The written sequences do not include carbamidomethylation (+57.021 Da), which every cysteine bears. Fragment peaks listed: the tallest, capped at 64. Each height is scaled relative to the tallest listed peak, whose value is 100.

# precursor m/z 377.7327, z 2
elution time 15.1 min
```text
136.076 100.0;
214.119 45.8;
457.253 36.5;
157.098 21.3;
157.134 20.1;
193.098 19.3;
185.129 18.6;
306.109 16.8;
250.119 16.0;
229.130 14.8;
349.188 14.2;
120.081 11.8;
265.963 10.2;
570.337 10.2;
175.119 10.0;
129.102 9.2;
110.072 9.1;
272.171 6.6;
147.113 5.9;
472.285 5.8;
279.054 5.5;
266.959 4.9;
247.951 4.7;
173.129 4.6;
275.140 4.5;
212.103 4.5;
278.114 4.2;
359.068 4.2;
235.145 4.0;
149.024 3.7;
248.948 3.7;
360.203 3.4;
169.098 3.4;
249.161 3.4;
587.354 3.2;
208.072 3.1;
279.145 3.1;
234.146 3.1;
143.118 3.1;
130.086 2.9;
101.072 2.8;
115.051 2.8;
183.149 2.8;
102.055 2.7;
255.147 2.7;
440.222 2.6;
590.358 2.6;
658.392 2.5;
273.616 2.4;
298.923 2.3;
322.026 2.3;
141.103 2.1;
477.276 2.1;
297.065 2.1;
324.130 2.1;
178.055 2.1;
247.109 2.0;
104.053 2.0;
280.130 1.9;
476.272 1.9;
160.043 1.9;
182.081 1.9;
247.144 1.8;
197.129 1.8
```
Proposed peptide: ALLPANR
Reliability: 75%
Also possible: ALLQPGR 10%
More than one peptide fits the precursor and some of the fragments.
Ions assigned (top candidate):
```text
136.076 100.0 ?;
214.119 45.8 ?;
457.253 36.5 y4+;
157.098 21.3 ?;
157.134 20.1 a2+;
193.098 19.3 ?;
185.129 18.6 b2+;
306.109 16.8 ?;
250.119 16.0 ?;
229.130 14.8 y4++;
349.188 14.2 ?;
120.081 11.8 ?;
265.963 10.2 ?;
570.337 10.2 y5+;
175.119 10.0 y1+;
129.102 9.2 ?;
110.072 9.1 ?;
272.171 6.6 ?;
147.113 5.9 ?;
472.285 5.8 ?;
279.054 5.5 ?;
266.959 4.9 ?;
247.951 4.7 ?;
173.129 4.6 ?;
275.140 4.5 ?;
212.103 4.5 ?;
278.114 4.2 ?;
359.068 4.2 ?;
235.145 4.0 ?;
149.024 3.7 ?;
248.948 3.7 ?;
360.203 3.4 y3+;
169.098 3.4 ?;
249.161 3.4 ?;
587.354 3.2 ?;
208.072 3.1 ?;
279.145 3.1 ?;
234.146 3.1 ?;
143.118 3.1 ?;
130.086 2.9 ?;
101.072 2.8 ?;
115.051 2.8 ?;
183.149 2.8 ?;
102.055 2.7 ?;
255.147 2.7 ?;
440.222 2.6 y4-NH3+;
590.358 2.6 ?;
658.392 2.5 ?;
273.616 2.4 ?;
298.923 2.3 ?;
322.026 2.3 ?;
141.103 2.1 ?;
477.276 2.1 ?;
297.065 2.1 ?;
324.130 2.1 ?;
178.055 2.1 ?;
247.109 2.0 ?;
104.053 2.0 ?;
280.130 1.9 ?;
476.272 1.9 ?;
160.043 1.9 ?;
182.081 1.9 ?;
247.144 1.8 ?;
197.129 1.8 ?
```

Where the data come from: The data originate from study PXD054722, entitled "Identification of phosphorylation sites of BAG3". Sample organism: Homo sapiens. Sample conditions: strain: HEK293; material: cells; genotype: BAG3-FLAG + CaMKIIδ(D-S)-Myc overexpression; extract: anti-FLAG immunoprecipitate, BAG3 gel band, trypsin digest. The proteins had been digested by trypsin. Spectra from Q Exactive, fragmentation method HCD.